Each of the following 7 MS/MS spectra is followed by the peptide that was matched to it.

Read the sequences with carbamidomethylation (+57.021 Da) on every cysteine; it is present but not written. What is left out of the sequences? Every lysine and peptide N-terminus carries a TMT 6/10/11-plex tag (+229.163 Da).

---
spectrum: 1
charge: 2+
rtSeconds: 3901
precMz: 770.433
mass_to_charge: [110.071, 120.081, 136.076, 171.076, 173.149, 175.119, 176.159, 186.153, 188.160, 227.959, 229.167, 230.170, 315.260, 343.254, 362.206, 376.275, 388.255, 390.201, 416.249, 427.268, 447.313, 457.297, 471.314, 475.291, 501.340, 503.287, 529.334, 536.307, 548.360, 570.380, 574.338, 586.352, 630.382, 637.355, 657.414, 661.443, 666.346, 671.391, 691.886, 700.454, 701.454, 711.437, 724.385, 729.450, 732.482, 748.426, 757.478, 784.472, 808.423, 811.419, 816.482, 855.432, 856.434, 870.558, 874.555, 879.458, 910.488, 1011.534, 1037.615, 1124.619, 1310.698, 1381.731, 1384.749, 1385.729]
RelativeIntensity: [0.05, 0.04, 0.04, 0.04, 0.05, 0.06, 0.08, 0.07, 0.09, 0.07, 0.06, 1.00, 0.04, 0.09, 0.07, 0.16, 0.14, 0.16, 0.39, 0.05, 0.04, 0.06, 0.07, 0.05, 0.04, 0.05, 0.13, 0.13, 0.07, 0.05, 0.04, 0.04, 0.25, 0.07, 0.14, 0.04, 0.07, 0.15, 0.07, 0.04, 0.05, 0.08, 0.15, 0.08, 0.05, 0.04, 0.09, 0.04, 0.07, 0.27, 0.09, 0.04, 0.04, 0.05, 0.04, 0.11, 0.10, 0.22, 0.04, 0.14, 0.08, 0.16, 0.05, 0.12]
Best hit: WITVSSTCK
Chance of being right: 99%
Calculated mass: 1538.8532 Da
Matched intensity: 53%
Cleavages seen: 8 of 8
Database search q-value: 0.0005
Protein: Bent, isoform F (bt, D1YSG0)
Marked peaks: {"whole tag": 230.170, "y1": 376.275, "a1": 388.255, "b1": 416.249, "a2": 501.340, "b2": 529.334, "y2": 536.307, "b3": 630.382, "y3": 637.355, "a4": 701.454, "b4-H2O": 711.437, "y4": 724.385, "b4": 729.450, "y5": 811.419, "b5": 816.482, "y6": 910.488, "y7": 1011.534, "y8": 1124.619}

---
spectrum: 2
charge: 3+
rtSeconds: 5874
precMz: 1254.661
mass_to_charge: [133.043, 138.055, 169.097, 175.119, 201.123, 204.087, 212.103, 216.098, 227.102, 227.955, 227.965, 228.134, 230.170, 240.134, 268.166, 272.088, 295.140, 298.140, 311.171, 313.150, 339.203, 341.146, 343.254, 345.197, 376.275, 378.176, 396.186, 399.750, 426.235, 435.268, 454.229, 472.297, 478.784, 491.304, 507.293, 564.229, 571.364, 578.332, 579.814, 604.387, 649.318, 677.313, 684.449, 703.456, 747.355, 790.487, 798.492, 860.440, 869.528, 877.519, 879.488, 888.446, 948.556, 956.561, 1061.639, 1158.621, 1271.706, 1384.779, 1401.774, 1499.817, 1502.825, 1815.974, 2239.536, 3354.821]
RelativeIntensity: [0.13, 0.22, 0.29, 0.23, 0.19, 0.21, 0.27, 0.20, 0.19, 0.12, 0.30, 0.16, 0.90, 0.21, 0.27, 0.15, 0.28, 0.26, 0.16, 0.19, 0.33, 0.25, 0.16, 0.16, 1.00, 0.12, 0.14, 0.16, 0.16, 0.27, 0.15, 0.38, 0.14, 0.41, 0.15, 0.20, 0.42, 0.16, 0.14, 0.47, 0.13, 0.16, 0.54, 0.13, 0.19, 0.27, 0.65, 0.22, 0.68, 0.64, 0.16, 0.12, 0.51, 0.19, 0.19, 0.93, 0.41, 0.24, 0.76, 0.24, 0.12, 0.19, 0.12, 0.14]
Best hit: IEVLNASSDLLDCSLSPNTTPENLASSVIDK via the M+1 peak
Chance of being right: 95%
Calculated mass: 3759.9494 Da
Matched intensity: 67%
Cleavages seen: 21 of 30
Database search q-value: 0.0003
Protein: Mushroom body defect, isoform H (mud, Q8IR55)
Marked peaks: {"Imm-C(cam)": 133.043, "internal SL": 201.123, "internal PN": 212.103, "internal NT": 216.098, "internal PE": 227.102, "internal LN": 228.134, "whole tag": 230.170, "internal PNT-H2O": 295.140, "internal PNT": 313.150, "internal PEN": 341.146, "b1": 343.254, "y1": 376.275, "internal PENL": 454.229, "b2": 472.297, "y2": 491.304, "b3": 571.364, "y3": 604.387, "b4": 684.449, "y4": 703.456, "y5": 790.487, "b5": 798.492, "b6": 869.528, "y6": 877.519, "y7": 948.556, "b7": 956.561, "y8": 1061.639, "b9": 1158.621, "b10": 1271.706, "b11": 1384.779, "y11": 1401.774, "b12": 1499.817, "y12": 1502.825}

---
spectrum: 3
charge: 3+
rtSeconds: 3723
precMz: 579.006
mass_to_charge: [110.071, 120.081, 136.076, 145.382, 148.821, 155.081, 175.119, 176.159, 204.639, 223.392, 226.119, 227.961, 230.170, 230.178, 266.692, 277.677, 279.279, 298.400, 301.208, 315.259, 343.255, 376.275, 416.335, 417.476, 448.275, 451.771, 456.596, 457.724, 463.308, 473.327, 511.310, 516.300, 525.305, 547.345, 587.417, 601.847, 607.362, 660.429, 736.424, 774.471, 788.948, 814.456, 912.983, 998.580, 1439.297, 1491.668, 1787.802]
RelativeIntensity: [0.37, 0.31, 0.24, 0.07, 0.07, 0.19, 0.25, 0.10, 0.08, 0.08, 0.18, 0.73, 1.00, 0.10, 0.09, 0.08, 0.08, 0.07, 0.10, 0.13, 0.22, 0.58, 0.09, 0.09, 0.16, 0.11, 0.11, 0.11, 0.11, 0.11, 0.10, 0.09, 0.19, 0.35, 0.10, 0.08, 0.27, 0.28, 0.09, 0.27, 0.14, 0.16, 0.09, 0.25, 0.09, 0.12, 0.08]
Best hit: AFVLNPGAQGSSK via the M+1 peak
Chance of being right: 99%
Calculated mass: 1732.9878 Da
Matched intensity: 41%
Cleavages seen: 8 of 12
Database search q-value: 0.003
Marked peaks: {"Imm-F": 120.081, "internal PGA": 226.119, "whole tag": 230.170, "b1": 301.208, "y1": 376.275, "b2": 448.275, "y2": 463.308, "b3": 547.345, "y4": 607.362, "b4": 660.429, "b5": 774.471}

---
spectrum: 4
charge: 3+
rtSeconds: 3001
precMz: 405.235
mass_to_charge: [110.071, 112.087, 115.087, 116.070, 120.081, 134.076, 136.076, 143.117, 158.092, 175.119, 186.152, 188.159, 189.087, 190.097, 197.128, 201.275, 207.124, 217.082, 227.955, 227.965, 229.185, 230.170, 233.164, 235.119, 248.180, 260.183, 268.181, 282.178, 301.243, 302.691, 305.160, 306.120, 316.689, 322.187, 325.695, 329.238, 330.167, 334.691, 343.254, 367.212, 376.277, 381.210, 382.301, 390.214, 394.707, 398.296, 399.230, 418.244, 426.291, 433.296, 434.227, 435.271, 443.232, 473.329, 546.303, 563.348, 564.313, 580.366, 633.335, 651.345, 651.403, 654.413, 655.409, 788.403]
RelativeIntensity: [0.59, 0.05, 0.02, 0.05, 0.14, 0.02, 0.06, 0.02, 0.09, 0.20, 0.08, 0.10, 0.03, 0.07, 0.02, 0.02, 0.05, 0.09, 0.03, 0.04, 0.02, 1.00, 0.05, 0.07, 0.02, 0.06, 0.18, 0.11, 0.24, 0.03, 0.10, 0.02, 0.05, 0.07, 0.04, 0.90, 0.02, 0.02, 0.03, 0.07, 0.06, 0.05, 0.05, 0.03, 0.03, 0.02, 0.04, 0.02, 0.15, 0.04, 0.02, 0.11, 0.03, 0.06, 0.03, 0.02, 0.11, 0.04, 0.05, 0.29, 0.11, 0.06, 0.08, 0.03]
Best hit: VPHSQ(+0.98)IFR
Chance of being right: 99%
Calculated mass: 1212.6818 Da
Matched intensity: 76%
Cleavages seen: 7 of 7
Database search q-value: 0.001
Marked peaks: {"Imm-H": 110.071, "Imm-R-NH3": 112.087, "Imm-F": 120.081, "y1-NH3": 158.092, "y1": 175.119, "internal SQ(+0.98)-CO": 189.087, "internal PH-CO": 207.124, "internal SQ(+0.98)": 217.082, "whole tag": 230.170, "internal PH": 235.119, "b3²⁺": 282.178, "a1": 301.243, "y2-NH3": 305.160, "b4-H2O²⁺": 316.689, "y2": 322.187, "b4²⁺": 325.695, "b1": 329.238, "internal SQ(+0.98)I": 330.167, "b5-H2O²⁺": 381.210, "b5²⁺": 390.214, "y6²⁺": 394.707, "a2": 398.296, "precursor-H2O³⁺": 399.230, "y3-NH3": 418.244, "b2": 426.291, "y7-H2O²⁺": 434.227, "y3": 435.271, "y7²⁺": 443.232, "y4-H2O": 546.303, "b3": 563.348, "y4": 564.313, "y5-H2O": 633.335, "y5": 651.345, "y6": 788.403}

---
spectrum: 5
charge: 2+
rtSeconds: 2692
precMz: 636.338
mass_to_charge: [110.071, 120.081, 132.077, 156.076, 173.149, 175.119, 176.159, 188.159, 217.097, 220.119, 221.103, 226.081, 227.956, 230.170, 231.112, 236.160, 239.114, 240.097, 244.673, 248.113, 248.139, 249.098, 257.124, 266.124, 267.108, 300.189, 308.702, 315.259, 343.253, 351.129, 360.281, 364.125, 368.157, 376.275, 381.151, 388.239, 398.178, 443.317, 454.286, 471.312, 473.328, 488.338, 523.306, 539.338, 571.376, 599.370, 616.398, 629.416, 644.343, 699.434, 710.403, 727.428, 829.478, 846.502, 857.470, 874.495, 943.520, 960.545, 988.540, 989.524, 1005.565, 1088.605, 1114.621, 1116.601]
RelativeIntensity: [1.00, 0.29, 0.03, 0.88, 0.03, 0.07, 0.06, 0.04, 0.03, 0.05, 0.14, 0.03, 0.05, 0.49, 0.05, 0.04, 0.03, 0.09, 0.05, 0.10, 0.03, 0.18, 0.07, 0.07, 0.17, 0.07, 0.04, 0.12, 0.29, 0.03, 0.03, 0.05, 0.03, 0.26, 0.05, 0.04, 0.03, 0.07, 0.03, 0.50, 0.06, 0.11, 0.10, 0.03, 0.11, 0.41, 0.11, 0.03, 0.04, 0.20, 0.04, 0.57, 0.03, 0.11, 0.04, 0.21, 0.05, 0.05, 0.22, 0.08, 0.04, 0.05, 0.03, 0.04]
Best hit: LQQQFNQH
Chance of being right: 99%
Calculated mass: 1270.6621 Da
Matched intensity: 72%
Cleavages seen: 7 of 7
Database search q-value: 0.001
Marked peaks: {"Imm-H": 110.071, "Imm-F": 120.081, "y1": 156.076, "whole tag": 230.170, "internal QQ": 257.124, "y2-H2O": 266.124, "y2-NH3": 267.108, "a1": 315.259, "b1": 343.253, "y3-NH3": 381.151, "y3": 398.178, "a2": 443.317, "b2-NH3": 454.286, "b2": 471.312, "a3": 571.376, "b3": 599.370, "a4": 699.434, "b4-NH3": 710.403, "b4": 727.428, "a5": 846.502, "b5-NH3": 857.470, "b5": 874.495, "a6": 960.545, "b6": 988.540, "a7": 1088.605, "b7": 1116.601}

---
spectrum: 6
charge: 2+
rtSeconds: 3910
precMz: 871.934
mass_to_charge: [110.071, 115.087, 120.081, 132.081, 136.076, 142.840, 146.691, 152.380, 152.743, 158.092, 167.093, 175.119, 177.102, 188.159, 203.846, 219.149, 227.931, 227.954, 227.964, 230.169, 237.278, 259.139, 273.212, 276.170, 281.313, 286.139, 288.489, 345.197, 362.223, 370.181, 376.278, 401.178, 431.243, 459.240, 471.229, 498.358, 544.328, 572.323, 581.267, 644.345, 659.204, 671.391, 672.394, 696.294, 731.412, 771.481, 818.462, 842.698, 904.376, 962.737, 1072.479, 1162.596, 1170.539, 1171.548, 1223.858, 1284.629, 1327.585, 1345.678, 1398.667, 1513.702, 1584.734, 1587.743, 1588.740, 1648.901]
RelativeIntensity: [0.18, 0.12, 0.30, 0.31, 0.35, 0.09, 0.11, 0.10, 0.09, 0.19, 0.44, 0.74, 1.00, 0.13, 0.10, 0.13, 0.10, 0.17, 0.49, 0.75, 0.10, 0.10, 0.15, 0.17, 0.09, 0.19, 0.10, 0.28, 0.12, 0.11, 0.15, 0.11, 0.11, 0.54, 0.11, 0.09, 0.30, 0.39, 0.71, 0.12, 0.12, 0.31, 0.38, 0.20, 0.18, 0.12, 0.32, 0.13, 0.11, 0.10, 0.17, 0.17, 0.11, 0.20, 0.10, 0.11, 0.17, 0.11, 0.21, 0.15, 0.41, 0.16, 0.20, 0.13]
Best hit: DNIVFVEDYNER via the M+1 peak
Chance of being right: 99%
Calculated mass: 1740.8522 Da
Matched intensity: 44%
Cleavages seen: 8 of 11
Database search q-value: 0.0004
Protein: LD17001p (rdog, Q961D3)
Marked peaks: {"Imm-F": 120.081, "Imm-Y": 136.076, "y1-NH3": 158.092, "y1": 175.119, "whole tag": 230.169, "b1": 345.197, "y3-NH3": 401.178, "a2": 431.243, "b2": 459.240, "a3": 544.328, "b3": 572.323, "y4": 581.267, "b4": 671.391, "b4 isotope": 672.394, "y5": 696.294, "b5": 818.462, "y9": 1170.539, "y9 isotope": 1171.548}

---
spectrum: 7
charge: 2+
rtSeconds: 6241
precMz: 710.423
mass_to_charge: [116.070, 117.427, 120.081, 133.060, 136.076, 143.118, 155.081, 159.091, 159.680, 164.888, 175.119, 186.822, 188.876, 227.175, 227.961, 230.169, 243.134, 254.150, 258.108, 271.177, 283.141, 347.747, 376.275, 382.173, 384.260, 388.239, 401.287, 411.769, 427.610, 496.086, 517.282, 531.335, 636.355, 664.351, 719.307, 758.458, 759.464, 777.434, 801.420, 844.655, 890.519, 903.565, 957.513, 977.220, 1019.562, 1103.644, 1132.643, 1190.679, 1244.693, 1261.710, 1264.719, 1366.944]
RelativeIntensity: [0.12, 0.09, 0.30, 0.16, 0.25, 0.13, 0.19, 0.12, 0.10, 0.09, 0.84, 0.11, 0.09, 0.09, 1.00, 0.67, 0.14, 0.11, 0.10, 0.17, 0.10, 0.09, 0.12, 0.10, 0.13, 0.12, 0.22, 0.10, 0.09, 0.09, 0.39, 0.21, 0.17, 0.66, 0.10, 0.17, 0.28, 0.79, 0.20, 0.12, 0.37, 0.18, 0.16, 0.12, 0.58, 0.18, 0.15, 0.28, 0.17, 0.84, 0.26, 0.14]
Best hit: SAEFLLQ(+0.98)LLR
Chance of being right: 99%
Calculated mass: 1418.8336 Da
Matched intensity: 49%
Cleavages seen: 9 of 9
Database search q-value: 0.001
Protein: Large ribosomal subunit protein uL22 (RpL17, Q9W3W8)
Marked peaks: {"Imm-F": 120.081, "y1": 175.119, "internal LL": 227.175, "whole tag": 230.169, "internal LQ(+0.98)": 243.134, "y2-NH3": 271.177, "y3-NH3": 384.260, "b2": 388.239, "y3": 401.287, "b3": 517.282, "a4": 636.355, "b4": 664.351, "b5": 777.434, "b6": 890.519, "y7": 903.565, "b7": 1019.562, "y9": 1103.644, "b8": 1132.643}

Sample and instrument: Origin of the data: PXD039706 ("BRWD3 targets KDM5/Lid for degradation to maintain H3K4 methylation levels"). The material is from Drosophila melanogaster. The study asks how the Cul4-DDB1 substrate receptor BRWD3 controls H3K4 methylation in Drosophila. Anti-HA immunoprecipitates from embryos expressing BRWD3-HA and from Oregon-R control embryos (three biological replicates each) were TMT-labelled, pooled and analysed together to find BRWD3 interactors. The protease here was trypsin. Recorded with HCD fragmentation (instrument: Orbitrap Fusion).